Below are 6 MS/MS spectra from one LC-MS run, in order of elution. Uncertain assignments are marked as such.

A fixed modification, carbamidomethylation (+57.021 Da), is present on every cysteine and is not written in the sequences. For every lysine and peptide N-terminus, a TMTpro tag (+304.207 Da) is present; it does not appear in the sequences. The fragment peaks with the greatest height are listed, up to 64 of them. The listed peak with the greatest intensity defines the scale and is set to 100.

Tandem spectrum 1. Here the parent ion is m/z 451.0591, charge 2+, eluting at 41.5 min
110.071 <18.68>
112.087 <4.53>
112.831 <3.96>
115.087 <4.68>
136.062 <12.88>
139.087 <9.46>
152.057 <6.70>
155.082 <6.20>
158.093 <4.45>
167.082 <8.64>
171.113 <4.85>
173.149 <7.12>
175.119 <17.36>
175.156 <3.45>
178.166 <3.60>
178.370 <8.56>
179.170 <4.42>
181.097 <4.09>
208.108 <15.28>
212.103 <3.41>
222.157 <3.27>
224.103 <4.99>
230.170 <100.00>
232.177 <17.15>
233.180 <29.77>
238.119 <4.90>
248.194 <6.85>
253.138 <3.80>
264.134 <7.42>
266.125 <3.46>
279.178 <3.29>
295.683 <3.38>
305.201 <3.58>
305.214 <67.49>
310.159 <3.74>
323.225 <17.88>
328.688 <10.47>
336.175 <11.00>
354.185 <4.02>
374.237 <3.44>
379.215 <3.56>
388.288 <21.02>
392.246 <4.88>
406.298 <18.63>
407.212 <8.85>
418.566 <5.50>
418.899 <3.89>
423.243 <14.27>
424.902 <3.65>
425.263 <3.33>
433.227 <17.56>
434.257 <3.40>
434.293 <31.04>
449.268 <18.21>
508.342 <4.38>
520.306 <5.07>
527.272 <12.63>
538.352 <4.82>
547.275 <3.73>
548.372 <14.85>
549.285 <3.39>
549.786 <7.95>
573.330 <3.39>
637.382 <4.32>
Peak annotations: none
Best hit: none found
Neutral mass: 900.104 Da

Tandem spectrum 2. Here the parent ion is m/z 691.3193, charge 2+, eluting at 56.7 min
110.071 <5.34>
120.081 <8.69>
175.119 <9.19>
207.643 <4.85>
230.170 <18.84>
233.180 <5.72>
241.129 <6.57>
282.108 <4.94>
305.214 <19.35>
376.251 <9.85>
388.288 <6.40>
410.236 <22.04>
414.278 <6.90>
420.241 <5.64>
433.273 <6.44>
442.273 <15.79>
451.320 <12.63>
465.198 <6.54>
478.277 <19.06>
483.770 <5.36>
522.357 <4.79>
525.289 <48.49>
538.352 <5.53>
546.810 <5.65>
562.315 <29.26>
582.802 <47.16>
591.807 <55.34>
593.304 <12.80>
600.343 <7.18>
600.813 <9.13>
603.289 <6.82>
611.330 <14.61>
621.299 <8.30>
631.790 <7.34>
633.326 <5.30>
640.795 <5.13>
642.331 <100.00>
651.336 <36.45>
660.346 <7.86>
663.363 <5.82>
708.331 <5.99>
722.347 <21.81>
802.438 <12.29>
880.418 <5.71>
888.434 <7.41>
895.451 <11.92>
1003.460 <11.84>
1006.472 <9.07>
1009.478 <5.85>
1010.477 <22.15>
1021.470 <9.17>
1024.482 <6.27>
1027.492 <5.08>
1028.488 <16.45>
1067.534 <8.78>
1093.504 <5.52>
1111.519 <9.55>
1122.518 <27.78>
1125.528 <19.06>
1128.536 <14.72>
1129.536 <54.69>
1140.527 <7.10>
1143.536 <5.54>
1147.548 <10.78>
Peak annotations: none
Best hit: no reliable match
Neutral mass: 1380.624 Da

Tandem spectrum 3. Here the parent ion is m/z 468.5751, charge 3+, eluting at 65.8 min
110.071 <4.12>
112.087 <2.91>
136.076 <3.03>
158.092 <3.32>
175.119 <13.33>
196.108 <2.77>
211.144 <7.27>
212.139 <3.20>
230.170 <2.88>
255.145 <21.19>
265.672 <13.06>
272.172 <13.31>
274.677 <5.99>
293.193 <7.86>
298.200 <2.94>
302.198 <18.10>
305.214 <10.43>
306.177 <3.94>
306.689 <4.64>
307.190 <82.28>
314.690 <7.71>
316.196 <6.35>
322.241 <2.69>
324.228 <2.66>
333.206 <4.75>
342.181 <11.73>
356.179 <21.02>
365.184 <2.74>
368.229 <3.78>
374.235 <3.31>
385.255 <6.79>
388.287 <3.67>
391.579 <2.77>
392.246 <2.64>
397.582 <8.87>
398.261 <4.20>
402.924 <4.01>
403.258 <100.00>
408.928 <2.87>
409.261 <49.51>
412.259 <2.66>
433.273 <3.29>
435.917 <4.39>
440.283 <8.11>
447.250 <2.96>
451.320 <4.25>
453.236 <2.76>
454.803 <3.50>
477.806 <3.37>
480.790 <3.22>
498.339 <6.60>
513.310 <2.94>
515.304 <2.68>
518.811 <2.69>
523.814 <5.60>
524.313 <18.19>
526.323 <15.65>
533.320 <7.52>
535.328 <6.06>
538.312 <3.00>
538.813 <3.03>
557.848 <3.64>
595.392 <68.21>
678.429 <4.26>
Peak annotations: 175.119 is y1 | 272.172 is y2 | 385.255 is y3 | 498.339 is y4 | 595.392 is y5 | 298.200 is y5 2+ | 158.092 is y1-NH3 | 255.145 is y2-NH3 | 368.229 is y3-NH3 | 678.429 is y6-H3PO4 | 265.672 is b2-H3PO4 2+ | 356.179 is b3-H3PO4 2+ | 435.917 is precursor-H3PO4 3+ | 324.228 is internal-PLL | 112.087 is R-NH3 immonium | 305.214 is cleaved tag
Best hit: S(ph)RT(ph)PLLPR
Estimated probability: 0.95
Explained intensity: 30%
Bonds covered: 5 of 7
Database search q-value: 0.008
Protein match: Serine/arginine repetitive matrix protein 2 (Srrm2, Q8BTI8)
Neutral mass: 1402.703 Da
Stretches of unproven order: S1-T3

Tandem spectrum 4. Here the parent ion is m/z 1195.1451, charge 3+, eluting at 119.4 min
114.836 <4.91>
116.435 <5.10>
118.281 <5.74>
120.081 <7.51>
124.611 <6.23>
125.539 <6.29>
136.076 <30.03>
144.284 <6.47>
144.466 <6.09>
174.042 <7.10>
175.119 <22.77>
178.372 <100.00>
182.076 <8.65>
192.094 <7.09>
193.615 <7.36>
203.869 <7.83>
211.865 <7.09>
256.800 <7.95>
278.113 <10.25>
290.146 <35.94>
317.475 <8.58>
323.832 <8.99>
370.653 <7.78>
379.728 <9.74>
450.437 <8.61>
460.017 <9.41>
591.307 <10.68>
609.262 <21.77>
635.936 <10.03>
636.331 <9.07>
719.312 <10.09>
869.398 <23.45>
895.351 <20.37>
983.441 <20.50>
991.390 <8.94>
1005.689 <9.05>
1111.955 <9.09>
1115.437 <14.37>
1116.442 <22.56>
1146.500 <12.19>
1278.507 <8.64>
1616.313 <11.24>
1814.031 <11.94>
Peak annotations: 175.119 is y1 | 290.146 is y2 | 609.262 is y5 | 895.351 is y8 | 1115.437 is y10 | 1278.507 is y11 | 591.307 is b4 | 869.398 is b6 | 983.441 is b8 | 1146.500 is b9 | 278.113 is internal-GGY | 120.081 is F immonium | 136.076 is Y immonium
Best hit: GGDGYDGGYGGFDDYGGYNNYGYGNDGFDDR
Estimated probability: 0.90
Explained intensity: 41%
Bonds covered: 10 of 30
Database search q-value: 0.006
Protein match: Heterogeneous nuclear ribonucleoprotein H3 (Hnrnph3, D3Z3N4)
Neutral mass: 3582.413 Da
Stretches of unproven order: G1-G4, Y5-D6, G10-N20, G22-Y23, G24-D26, G27-D29

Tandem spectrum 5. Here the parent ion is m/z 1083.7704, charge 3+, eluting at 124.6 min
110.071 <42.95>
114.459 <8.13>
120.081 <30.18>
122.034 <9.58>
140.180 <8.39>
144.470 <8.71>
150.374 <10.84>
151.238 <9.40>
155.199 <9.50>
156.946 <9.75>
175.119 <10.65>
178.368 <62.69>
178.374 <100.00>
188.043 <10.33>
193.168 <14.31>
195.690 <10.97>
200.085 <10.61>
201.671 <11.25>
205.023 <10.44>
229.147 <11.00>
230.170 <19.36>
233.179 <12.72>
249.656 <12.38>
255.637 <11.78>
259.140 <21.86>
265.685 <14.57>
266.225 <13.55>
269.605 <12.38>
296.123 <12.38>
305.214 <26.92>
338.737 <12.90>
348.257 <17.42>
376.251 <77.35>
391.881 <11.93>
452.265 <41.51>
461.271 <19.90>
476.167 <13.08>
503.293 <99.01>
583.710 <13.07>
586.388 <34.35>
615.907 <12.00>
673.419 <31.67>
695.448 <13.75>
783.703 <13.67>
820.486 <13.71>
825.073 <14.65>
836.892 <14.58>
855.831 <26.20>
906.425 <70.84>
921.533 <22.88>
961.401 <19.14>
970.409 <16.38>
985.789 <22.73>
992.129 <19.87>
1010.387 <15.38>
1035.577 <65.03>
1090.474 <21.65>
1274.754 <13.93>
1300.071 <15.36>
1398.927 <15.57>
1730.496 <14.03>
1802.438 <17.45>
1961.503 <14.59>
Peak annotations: none
Best hit: unassigned
Neutral mass: 3248.289 Da

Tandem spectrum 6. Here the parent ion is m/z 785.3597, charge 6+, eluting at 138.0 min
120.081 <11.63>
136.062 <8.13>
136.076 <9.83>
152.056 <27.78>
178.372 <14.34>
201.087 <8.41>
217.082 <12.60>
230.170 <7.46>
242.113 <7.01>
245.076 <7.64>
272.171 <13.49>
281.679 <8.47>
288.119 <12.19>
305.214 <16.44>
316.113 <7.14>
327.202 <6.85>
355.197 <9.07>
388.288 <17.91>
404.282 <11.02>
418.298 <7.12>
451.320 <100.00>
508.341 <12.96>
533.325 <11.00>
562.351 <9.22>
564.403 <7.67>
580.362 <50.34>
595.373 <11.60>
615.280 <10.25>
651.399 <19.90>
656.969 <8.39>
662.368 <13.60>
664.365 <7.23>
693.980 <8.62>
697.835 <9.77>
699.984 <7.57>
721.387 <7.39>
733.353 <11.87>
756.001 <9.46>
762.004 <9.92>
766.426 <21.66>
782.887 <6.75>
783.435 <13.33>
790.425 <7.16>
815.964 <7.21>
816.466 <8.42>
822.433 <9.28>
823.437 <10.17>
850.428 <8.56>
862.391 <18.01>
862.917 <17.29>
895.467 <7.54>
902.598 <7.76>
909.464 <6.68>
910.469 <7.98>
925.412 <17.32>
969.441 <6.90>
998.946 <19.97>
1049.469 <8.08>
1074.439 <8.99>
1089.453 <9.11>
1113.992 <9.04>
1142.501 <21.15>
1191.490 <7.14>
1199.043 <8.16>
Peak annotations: none
Best hit: none found
Neutral mass: 4706.115 Da

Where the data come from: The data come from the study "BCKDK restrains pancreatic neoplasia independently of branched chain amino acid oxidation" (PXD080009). The analysed material came from Mus musculus. Mouse pancreas tissue from a KRAS G12D PanIN model was analysed to study the role of BCKDK and BCKDH complex loss in pancreatic neoplasia. Phosphopeptides were enriched and quantified with TMT 16-plex labelling. Experimental condition: material: pancreas tissue; extract: phosphopeptide enrichment (Fe-NTA). Cleavage enzyme: trypsin. Acquisition: HCD on Orbitrap Fusion Lumos.